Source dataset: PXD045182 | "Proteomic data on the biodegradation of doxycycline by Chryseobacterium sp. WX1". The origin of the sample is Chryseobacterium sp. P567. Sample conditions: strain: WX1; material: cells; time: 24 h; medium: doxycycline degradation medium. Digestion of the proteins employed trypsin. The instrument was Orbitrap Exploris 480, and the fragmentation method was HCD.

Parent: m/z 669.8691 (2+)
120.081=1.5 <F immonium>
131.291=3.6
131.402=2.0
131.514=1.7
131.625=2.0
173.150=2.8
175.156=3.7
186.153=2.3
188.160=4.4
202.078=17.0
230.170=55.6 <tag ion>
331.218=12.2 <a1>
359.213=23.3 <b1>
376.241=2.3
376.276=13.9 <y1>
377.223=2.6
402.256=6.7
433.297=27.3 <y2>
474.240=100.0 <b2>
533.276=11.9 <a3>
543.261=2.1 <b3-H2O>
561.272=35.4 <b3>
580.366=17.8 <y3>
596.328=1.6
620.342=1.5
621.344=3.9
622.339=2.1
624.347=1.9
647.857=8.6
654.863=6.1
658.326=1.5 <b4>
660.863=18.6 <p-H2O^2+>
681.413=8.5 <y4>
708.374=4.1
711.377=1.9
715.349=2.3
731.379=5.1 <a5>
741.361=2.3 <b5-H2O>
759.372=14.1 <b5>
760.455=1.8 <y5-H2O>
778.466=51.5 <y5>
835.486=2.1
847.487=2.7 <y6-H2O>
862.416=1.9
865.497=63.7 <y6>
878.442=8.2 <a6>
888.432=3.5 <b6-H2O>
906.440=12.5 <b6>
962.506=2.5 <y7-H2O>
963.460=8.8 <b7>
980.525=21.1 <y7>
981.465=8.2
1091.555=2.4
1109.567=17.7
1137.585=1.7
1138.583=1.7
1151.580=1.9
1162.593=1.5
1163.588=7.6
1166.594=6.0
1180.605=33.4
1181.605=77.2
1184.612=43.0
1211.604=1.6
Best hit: [TMT6plex]-EDSPTFGK[TMT6plex]
How sure: 99%
Other contenders: none in contention
PTMs: a TMT 6/10/11-plex tag on the N-terminus and a TMT 6/10/11-plex tag on K8
Explained intensity: 64%
Precursor neutral mass: 1337.724 Da
Order not shown by the fragments: none